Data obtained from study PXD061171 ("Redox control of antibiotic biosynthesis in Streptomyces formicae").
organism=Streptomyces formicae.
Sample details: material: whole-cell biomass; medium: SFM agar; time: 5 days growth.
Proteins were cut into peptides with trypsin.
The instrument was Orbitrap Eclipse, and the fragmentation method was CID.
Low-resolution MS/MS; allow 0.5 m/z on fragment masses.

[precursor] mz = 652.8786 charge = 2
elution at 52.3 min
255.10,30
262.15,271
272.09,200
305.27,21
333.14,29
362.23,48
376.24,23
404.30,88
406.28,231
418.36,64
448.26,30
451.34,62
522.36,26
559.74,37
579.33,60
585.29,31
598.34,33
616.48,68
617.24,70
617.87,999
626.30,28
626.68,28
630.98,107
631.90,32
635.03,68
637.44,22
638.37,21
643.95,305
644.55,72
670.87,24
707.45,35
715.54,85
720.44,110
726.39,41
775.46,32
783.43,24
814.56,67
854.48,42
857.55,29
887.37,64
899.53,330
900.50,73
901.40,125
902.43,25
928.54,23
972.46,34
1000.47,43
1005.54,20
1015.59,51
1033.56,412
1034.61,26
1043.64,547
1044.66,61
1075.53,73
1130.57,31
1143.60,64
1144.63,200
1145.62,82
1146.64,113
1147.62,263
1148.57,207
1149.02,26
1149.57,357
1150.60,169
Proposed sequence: (tmtpro)-TPIVVNDSR (99%)
PTMs: a TMTpro tag on the N-terminus
Chemical formula: C50[13C]7H98N14[15N]2O18
Precursor error: +0.5 ppm
Share of listed intensity explained: 31%
Backbone bonds with an ion: 7 of 8
Residues whose order the peaks leave open: P2-I3
Labelled peaks:
262.15,y2
406.28,b1
598.34,b3-H2O
616.48,b3
643.95,p-H2O 2+
715.54,b4
814.56,b5
899.53,y8
900.50,y8 13C
928.54,b6
1015.59,a7
1043.64,b7
1044.66,b7 13C
1130.57,b8